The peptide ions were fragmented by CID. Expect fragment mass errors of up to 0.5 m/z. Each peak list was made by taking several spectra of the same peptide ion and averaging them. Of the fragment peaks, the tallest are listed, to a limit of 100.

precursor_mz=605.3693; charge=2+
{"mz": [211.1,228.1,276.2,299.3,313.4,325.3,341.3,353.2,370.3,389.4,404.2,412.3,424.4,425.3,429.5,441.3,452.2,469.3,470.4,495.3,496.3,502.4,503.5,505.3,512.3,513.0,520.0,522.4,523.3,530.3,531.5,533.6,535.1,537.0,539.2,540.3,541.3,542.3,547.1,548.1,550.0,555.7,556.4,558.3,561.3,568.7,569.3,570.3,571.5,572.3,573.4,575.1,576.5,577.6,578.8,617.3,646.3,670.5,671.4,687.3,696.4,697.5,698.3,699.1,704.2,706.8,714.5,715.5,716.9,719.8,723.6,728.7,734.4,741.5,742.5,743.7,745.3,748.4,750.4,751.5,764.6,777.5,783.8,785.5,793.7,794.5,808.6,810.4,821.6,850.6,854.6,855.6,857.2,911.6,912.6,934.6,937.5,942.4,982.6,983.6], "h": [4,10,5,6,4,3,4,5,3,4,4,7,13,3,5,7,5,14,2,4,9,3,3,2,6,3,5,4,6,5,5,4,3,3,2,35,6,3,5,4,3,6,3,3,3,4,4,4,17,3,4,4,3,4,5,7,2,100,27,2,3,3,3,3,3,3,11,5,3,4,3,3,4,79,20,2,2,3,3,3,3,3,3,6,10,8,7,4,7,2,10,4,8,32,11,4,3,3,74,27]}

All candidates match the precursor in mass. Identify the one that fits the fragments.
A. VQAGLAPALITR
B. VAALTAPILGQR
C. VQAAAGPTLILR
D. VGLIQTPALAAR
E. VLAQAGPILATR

Candidate A: VQAGLAPALITR.

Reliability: 0.99
Interpreted peaks:
  276.2 y2
  502.4 y4
  573.4 y5
  670.5 y6
  741.5 y7
  854.6 y8
  911.6 y9
  982.6 y10
  228.1 b2
  299.3 b3
  469.3 b5
  540.3 b6
  821.6 b9
  934.6 b10
  211.1 b2-NH3
  452.2 b5-NH3
  522.4 b6-H2O
  523.3 b6-NH3
  441.3 a5
  470.4 b5+i
  541.3 b6+i
  671.4 y6+i
  742.5 y7+i
  855.6 y8+i
  912.6 y9+i
  983.6 y10+i